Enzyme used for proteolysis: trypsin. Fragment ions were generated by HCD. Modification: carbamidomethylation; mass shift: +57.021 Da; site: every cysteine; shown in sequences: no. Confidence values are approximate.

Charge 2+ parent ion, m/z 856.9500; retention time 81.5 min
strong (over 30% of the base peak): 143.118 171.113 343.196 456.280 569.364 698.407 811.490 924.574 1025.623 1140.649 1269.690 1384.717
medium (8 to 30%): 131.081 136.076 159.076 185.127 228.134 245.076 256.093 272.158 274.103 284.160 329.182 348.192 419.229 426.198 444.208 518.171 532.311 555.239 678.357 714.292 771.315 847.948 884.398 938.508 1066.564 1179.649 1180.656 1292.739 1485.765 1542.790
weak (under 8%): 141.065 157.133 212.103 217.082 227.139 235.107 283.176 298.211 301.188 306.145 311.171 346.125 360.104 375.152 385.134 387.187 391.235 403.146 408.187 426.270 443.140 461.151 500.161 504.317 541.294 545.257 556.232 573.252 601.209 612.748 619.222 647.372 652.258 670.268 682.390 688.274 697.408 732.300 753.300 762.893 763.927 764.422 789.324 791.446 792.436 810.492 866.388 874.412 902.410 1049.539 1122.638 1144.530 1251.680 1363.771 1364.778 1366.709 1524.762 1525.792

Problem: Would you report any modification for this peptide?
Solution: Yes, the following: a heavy SILAC label on R16.

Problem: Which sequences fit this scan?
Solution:
#1 GLGTDEDTLIEILASR[Label:13C(6)15N(4)] [almost certain]

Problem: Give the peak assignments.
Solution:
* 811.49 = y7
* 698.41 = y6
* 1140.65 = y10
* 143.12 = a2
* 1025.62 = y9
* 1384.72 = y12
* 924.57 = y8
* 456.28 = y4
* 1269.69 = y11
* 343.20 = y3
* 569.36 = y5
* 171.11 = b2
* 1542.79 = y14
* 228.13 = b3
* 185.13 = y1
* 272.16 = y2
* 256.09 = int. GTD-18
* 131.08 = int. GT-28
* 847.95 = prec-18^2+
* 329.18 = b4
* 1485.77 = y13
* 444.21 = b5
* 159.08 = int. GT
* 426.20 = b5-18
* 884.40 = b9-18
* 274.10 = int. GTD
* 555.24 = b6-18
* 245.08 = int. DE
* 771.32 = b8-18
* 670.27 = b7-18
* 461.15 = int. TDED
* 789.32 = b8
* 1251.68 = y11-18
* 217.08 = int. TD
* 902.41 = b9
* 403.15 = int. GTDE
* 311.17 = b4-18
* 762.89 = y14-18^2+
* 301.19 = a4
* 688.27 = b7
* 387.19 = int. LGTD
* 1122.64 = y10-18
* 141.07 = int. GT-18
* 1366.71 = y12-18
* 346.13 = int. TDE
* 874.41 = a9
* 298.21 = int. ILA
* 360.10 = int. DED
* 545.26 = a6
* 573.25 = b6
* 1144.53 = b11

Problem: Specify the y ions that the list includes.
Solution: y1, y2, y3, y4, y5, y6, y7, y8, y9, y10, y11, y12, y13 and y14.

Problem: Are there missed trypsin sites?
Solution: No missed sites.

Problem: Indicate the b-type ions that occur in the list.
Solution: b2, b3, b4, b5, b6, b7, b8, b9 and b11.

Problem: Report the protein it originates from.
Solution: Annexin A1 (ANXA1, P04083), residues 129 to 144.